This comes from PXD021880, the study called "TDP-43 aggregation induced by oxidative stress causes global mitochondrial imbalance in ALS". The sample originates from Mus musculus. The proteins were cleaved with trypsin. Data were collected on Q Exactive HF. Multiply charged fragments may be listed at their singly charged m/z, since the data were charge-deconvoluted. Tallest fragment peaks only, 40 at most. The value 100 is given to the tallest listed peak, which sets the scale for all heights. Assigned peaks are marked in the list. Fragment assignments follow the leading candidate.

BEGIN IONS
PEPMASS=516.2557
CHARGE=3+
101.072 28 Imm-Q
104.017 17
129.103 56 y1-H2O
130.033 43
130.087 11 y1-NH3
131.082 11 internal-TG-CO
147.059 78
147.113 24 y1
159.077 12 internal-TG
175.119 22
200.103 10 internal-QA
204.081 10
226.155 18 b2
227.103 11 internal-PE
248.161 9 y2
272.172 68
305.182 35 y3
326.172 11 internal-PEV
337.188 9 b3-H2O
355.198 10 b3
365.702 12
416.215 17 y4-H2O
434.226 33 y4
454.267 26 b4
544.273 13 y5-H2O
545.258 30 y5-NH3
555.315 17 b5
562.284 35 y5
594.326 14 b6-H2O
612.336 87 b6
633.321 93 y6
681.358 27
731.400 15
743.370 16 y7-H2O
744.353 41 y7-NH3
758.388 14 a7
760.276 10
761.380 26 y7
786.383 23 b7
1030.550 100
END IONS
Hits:
  KPEVTGC(+71.04)QAQEGTK [probable, 90%]
Mods: propionamide on C7
Molecular formula: C63H107N19O24S
Calculated monoisotopic mass: 1545.7457 Da
Precursor mass error: -0.3 ppm
Explained intensity: 65%
Protein match: Processing of 1, ribonuclease P/MRP family, (S. cerevisiae) (Pop1, Q8K205)
Protein positions: 796-809
Order not fixed by the main ion series: K1-P2